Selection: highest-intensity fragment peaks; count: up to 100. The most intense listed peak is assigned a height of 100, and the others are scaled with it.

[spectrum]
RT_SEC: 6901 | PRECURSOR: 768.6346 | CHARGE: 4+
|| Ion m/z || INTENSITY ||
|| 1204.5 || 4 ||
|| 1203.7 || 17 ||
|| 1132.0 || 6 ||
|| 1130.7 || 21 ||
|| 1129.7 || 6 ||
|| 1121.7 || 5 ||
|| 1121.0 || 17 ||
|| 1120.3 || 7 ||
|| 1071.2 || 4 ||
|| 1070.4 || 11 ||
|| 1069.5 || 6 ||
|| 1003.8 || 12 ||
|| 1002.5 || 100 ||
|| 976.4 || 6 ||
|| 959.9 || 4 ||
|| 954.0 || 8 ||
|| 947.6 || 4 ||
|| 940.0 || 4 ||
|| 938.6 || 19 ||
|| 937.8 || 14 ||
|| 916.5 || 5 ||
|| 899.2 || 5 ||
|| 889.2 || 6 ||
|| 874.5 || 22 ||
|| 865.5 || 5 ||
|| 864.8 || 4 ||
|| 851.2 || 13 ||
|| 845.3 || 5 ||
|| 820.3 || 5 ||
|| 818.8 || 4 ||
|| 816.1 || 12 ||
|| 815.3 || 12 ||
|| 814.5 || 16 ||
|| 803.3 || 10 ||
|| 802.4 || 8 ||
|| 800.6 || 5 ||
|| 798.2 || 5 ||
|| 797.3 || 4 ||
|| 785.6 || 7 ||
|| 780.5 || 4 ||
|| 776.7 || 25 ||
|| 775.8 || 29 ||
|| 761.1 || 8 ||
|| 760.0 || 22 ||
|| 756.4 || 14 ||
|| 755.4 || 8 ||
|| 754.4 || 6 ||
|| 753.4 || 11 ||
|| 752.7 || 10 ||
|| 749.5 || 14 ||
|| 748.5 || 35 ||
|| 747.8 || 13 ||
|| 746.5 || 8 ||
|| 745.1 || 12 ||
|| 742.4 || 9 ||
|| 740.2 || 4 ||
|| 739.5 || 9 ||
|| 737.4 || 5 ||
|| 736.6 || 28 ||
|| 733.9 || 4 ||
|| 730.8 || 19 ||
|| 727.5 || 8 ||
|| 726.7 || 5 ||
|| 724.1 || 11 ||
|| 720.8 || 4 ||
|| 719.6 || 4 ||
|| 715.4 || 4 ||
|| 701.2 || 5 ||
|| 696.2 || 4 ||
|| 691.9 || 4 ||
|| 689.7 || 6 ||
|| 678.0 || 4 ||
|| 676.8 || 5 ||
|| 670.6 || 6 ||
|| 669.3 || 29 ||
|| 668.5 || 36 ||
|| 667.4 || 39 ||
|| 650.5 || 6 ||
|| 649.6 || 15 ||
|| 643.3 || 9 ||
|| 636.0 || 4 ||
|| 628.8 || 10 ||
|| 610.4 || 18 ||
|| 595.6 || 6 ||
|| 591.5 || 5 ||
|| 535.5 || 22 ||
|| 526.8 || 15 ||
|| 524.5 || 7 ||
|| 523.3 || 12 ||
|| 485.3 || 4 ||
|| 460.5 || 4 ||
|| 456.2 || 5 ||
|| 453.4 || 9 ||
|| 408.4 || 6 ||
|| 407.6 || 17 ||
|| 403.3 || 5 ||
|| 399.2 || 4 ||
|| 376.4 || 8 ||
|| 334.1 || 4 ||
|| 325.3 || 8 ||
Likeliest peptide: (tmt)-TTSFAES(ph)C(cam)K(tmt)PVQQPSAFGSM(ox)K(tmt) [uncertain]; (tmt)-TTS(ph)FAESC(cam)K(tmt)PVQQPSAFGSM(ox)K(tmt) [outside chance]; (tmt)-T(ph)TSFAESC(cam)K(tmt)PVQQPSAFGSM(ox)K(tmt) [outside chance]; (tmt)-TT(ph)SFAESC(cam)K(tmt)PVQQPSAFGSM(ox)K(tmt) [outside chance]
Too few site-determining ions to place the modification firmly.
Precursor neutral mass: 3070.509 Da
Fragment assignments (first sequence):
m/z 376.4: y(1)+
m/z 523.3: y(2)+
m/z 610.4: y(3)+
m/z 667.4: y(4)+
m/z 814.5: y(5)+
m/z 1069.5: y(8)+
m/z 535.5: y(8)++
m/z 940.0: y(13)++
m/z 1129.7: b(16)++
m/z 889.2: b(12)-H3PO4++
m/z 775.8: b(9)++ or b(10)-H3PO4++

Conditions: Sample organism: Mus musculus. The study asks how striatal RasGRP1 contributes to L-DOPA-induced dyskinesia in a 6-hydroxydopamine lesioned mouse model of Parkinson disease. Striatum from wild type and RasGRP1 knockout mice treated with L-DOPA was analysed by TMT-labelled phosphoproteomics, with both genotypes multiplexed in each plex. Sample conditions: material: striatum; treatment: L-DOPA; extract: phosphopeptide enrichment (Fe-NTA). Protein cleavage by trypsin. The peptide ions were fragmented by CID; the mass spectrometer was Orbitrap Fusion. MS2 resolution: low (0.5 m/z tolerance).